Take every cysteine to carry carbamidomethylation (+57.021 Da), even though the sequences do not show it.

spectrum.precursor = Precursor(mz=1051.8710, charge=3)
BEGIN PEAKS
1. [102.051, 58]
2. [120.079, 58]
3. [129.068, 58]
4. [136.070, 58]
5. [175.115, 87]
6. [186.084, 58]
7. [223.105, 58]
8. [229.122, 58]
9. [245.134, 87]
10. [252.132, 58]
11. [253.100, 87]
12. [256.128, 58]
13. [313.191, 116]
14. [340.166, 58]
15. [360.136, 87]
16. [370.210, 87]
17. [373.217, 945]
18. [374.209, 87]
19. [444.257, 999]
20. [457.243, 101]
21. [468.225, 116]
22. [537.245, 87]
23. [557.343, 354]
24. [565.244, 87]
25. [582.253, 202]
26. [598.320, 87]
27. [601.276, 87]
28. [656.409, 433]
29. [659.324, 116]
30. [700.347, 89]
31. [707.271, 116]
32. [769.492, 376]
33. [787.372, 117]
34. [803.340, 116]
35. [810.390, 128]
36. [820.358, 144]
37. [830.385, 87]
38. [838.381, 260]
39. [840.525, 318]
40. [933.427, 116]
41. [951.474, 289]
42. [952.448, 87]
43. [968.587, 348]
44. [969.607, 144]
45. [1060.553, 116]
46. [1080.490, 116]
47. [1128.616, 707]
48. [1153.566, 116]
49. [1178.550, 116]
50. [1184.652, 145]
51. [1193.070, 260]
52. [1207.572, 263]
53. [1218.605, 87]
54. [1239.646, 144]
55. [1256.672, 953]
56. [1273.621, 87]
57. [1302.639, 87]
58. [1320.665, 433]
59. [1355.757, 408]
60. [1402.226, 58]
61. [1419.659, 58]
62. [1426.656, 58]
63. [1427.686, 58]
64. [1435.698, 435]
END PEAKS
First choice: TATFCSGILQQLDYSLVQCQALVLAPTR (99%)
Modified residues: only the fixed ones; Formula: C138H225N37O43S2; Backbone bonds with an ion: 15 of 27; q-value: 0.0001; Organism: Actinidia chinensis; Precursor neutral mass: 3152.591 Da; Order not fixed by the main ion series: T1-I8, Y14-L16, P26-R28
Ion assignments: 373.217 -> y3 | 444.257 -> y4 | 557.343 -> y5 | 656.409 -> y6 | 769.492 -> y7 | 840.525 -> y8 | 968.587 -> y9 | 1128.616 -> y10 | 1256.672 -> y11 | 1355.757 -> y12 | 838.381 -> b8 | 951.474 -> b9 | 1207.572 -> b11 | 1320.665 -> b12 | 1435.698 -> b13 | 1239.646 -> y11-17 | 256.128 -> b3-18 | 707.271 -> b7-18 | 820.358 -> b8-18 | 1302.639 -> b12-18 | 360.136 -> int. CQA | 370.210 -> int. LQQ | 120.079 -> F immonium

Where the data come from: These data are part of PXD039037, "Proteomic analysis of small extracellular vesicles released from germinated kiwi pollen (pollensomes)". Organism: Actinidia chinensis. Sample conditions: material: extracellular vesicles from pollen; treatment: germinated pollen; medium: germination medium (10% sucrose, boric acid, calcium nitrate). Cleavage enzyme: trypsin. Recorded on TripleTOF 6600.